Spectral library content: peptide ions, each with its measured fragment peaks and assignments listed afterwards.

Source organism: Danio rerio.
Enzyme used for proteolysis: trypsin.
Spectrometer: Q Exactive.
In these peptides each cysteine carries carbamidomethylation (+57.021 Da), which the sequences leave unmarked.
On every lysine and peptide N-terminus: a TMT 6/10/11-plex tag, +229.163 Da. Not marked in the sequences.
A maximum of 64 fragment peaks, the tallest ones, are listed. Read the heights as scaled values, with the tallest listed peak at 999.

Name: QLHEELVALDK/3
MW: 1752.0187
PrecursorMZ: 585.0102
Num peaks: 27
102.056 88 imm. E
110.072 999 imm. H
120.081 95
136.076 75
175.120 85
230.170 856 intact tag
248.181 131
290.692 385
304.690 362 b3²⁺
343.252 82
355.214 104
358.229 392 b1
369.210 603 b4²⁺
376.277 688 y1
410.731 87
419.735 144
433.732 914 b5²⁺
471.313 683 b2
474.279 88 y2-NH3
490.274 249 b6²⁺
491.303 262 y2
577.818 110
608.372 362 b3
675.424 395 y4
774.496 94 y5
780.790 93
912.815 90
Confidence: high